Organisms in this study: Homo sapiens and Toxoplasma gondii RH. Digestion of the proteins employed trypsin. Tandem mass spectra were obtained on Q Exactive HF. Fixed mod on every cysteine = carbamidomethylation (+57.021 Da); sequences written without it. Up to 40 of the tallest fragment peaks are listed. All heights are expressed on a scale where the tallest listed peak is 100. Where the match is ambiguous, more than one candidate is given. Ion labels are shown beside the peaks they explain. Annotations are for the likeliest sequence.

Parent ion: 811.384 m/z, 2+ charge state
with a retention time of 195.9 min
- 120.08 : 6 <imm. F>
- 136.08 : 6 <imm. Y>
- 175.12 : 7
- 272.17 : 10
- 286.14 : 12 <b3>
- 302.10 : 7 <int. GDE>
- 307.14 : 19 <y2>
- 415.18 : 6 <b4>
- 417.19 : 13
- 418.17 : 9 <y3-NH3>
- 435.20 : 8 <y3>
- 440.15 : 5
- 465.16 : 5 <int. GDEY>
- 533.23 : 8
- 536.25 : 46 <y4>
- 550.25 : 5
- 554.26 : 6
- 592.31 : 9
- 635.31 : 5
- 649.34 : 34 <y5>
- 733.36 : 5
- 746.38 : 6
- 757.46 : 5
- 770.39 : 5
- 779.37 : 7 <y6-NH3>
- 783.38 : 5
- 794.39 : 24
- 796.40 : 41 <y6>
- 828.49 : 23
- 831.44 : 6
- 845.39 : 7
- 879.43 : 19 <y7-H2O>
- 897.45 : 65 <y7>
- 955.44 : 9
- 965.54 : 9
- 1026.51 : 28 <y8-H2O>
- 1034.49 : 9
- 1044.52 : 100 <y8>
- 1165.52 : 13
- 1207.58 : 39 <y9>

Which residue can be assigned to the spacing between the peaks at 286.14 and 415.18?
The spacing of 129.04 matches glutamate (E), whose residue mass is 129.04.

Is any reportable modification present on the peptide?
No reportable modification.

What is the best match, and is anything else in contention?
IGDEYFTFLTQCK
Assignment confidence: 99%

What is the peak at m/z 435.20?
The peak at m/z 435.20 comes from y3, that is, the last 3 residues (QCK), charge 1+.

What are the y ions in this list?
y2, y3, y4, y5, y6, y7, y8 and y9.

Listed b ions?
b3 and b4.

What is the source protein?
T-complex protein 1 subunit gamma (BN1205_043850, B9Q045, Toxoplasma gondii), residues 358 to 370.